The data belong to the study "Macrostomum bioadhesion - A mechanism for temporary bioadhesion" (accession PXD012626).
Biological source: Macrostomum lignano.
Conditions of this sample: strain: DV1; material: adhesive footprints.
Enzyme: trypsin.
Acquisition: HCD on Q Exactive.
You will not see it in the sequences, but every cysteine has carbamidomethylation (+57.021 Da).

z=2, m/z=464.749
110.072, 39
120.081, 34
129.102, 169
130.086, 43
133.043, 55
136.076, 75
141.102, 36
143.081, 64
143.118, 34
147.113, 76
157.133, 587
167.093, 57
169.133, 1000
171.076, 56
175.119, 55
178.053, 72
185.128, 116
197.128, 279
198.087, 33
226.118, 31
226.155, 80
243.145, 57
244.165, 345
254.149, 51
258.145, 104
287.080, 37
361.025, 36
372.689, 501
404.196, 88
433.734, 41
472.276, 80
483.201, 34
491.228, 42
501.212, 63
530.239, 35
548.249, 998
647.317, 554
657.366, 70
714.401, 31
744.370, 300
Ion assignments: 147.113 (y1), 244.165 (y2), 404.196 (y3), 491.228 (y4), 548.249 (y5), 647.317 (y6), 744.370 (y7), 372.689 (y7(2+)), 185.128 (b2), 129.102 (y1-H2O), 130.086 (y1-NH3), 226.155 (y2-H2O), 530.239 (y5-H2O), 157.133 (a2), 169.133 (int. PV-CO), 197.128 (int. PV), 254.149 (int. PVG), 501.212 (int. PVGSC), 133.043 (immonium C(cam))
Proposed sequence: AIPVGSCPK
Confidence: firm, 99%
Other possibilities: none found
Modified residues: only the fixed ones
Share of listed intensity explained: 83%
Bonds covered: 7 of 8
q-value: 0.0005